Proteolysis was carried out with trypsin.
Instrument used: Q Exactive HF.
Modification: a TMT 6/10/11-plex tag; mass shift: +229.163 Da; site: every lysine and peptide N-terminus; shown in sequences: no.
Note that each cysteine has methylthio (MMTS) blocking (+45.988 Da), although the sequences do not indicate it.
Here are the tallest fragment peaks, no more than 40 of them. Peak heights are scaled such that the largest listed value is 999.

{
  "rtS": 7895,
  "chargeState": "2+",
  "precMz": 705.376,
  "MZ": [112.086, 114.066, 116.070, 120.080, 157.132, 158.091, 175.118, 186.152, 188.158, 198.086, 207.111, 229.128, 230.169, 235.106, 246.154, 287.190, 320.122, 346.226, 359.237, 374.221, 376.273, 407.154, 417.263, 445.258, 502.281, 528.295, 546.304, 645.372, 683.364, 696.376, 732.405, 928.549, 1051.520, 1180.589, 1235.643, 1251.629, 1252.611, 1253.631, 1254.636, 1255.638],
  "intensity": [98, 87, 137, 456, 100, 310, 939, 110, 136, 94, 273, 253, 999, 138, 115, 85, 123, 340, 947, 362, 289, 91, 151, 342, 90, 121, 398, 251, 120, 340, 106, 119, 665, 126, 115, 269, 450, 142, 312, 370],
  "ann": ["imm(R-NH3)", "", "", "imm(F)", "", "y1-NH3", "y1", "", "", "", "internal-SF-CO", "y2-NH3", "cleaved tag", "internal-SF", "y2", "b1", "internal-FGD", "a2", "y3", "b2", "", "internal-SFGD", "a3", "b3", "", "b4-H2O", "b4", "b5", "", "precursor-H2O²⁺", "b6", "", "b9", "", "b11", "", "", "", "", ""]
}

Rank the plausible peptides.
1) GSATVSFGDLAR (prob. 99%)

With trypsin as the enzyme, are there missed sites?
None were missed.

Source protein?
Arginine-hydroxylase NDUFAF5, mitochondrial (Ndufaf5, B2GV71, Rattus norvegicus), residues 322 to 333; the same sequence is also encoded elsewhere (other genes: 1).